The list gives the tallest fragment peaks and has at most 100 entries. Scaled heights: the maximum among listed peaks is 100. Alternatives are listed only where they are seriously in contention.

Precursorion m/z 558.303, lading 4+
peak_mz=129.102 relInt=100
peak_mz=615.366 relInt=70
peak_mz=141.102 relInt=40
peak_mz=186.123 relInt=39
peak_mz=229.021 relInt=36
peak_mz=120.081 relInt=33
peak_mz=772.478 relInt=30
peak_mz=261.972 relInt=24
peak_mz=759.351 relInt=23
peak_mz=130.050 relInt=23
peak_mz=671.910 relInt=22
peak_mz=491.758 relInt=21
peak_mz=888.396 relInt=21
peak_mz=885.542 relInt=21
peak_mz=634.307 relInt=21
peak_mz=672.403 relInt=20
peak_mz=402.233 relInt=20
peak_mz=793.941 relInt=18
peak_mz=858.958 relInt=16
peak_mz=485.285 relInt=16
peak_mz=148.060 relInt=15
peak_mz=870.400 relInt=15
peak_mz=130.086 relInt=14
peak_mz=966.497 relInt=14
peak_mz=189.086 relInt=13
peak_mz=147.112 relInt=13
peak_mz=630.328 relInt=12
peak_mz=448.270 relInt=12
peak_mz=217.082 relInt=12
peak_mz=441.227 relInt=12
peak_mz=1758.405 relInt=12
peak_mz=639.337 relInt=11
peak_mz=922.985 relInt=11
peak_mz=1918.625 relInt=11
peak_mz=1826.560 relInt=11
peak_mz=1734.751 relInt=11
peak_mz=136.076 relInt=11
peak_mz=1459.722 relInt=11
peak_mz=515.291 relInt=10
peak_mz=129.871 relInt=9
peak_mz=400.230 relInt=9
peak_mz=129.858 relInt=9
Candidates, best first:
1) K(cam)ISEEDELDTKLTRIPSAK (55%)
2) (cam)-KISEEDELDTKLTRIPSAK (35%)
The fragments leave the site open.
Protein match: Astrocytic phosphoprotein PEA-15 (PEA15, Q15121); Residues: 88-106; Organism: Homo sapiens; Measured neutral mass: 2229.183 Da
Assignments (best match): {"y1+": 147.112, "y4+": 402.233, "y7+": 772.478, "y8+": 885.542, "y11++": 615.366, "y12++": 671.910, "y12+++": 448.270, "y14++": 793.941, "y16++": 922.985, "y17++": 966.497, "b4+": 515.291, "b6+": 759.351, "b7+": 888.396, "y1-H2O+": 129.102, "y1-NH3+": 130.086, "b2-H2O++": 141.102, "b7-H2O+": 870.400, "int SE-CO": 189.086, "int SE": 217.082}

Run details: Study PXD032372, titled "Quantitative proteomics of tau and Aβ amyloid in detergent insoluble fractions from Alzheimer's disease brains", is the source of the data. The biological material was derived from Homo sapiens. The peptides come from proteins digested with Lys-N. Mass spectrometer: Orbitrap Eclipse. Fragmentation method: HCD.